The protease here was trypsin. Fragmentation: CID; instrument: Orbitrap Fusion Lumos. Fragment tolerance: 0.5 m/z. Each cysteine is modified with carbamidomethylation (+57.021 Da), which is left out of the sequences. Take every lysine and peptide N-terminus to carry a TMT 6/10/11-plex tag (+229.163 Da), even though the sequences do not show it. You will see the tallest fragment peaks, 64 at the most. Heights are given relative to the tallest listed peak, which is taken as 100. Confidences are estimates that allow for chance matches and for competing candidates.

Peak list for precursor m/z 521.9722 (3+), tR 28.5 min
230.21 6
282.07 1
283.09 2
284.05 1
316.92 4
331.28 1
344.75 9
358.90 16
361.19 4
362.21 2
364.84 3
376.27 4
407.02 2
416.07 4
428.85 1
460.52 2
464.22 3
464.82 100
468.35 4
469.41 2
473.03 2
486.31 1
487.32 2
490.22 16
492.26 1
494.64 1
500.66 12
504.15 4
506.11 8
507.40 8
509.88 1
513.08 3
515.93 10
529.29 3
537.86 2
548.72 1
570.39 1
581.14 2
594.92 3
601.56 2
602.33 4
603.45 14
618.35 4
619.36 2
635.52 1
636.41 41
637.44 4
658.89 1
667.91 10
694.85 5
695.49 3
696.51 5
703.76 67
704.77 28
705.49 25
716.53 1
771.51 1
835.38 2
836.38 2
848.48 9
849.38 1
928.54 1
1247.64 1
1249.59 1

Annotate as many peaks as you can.
358.90 (b2++); 464.82 (b4++); 507.40 (y2); 515.93 (prec-H2O+++); 529.29 (b5++); 603.45 (y6++); 618.35 (y3-H2O); 619.36 (y3-H2O isotope); 636.41 (y3); 637.44 (y3 isotope); 848.48 (y5); 849.38 (y5 isotope); 928.54 (b4)

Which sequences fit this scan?
EKPDEMK (prob. 0.99)

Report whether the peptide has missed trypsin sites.
There are none.

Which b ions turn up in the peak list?
b2, b4 and b5.

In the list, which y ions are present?
y2, y3, y5 and y6.

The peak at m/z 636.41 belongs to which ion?
The m/z 636.41 peak is y3, meaning the last 3 residues (EMK), charge 1+.